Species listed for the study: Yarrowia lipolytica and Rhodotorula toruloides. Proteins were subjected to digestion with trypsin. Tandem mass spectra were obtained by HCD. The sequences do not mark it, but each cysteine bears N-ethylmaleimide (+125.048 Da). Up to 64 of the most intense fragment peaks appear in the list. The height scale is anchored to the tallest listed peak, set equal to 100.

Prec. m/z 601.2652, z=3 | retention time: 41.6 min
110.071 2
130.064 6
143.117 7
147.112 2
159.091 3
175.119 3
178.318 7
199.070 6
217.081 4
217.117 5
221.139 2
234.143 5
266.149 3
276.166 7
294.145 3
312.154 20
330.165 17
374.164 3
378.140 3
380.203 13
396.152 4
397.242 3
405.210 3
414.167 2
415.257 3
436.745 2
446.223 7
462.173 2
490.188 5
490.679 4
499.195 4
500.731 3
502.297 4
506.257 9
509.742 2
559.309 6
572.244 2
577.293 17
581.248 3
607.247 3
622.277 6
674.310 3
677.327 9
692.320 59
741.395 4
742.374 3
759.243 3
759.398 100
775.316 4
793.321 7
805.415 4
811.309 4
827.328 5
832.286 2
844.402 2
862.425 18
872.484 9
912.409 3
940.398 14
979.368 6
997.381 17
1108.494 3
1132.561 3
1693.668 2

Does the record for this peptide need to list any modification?
Yes. Present: oxidation on M7.

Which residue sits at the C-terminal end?
The residue is arginine (R).

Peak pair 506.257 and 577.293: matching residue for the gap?
Observed 71.036, residue mass 71.037, matched to alanine (A).

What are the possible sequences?
1. EEHPNWM[Oxidation]GIDATETR	near certain, 99%

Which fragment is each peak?
y6 at 692.320; y8 at 862.425; y5 at 577.293; b8 at 997.381; y4 at 506.257; b6 at 793.321; y2 at 276.166; b8-H2O at 979.368; b8-H2O++ at 490.188; b6-H2O at 775.316; b8++ at 499.195; b3 at 396.152; b8-NH3++ at 490.679; immonium W at 159.091; b3-H2O at 378.140; y6-H2O at 674.310; y1 at 175.119; b5 at 607.247; y3 at 405.210; b7-NH3++ at 462.173; immonium H at 110.071

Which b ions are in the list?
b3, b5, b6 and b8.

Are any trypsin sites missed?
Count: 0.

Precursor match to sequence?
The computed m/z is 601.2652; the error is therefore 0.0 ppm.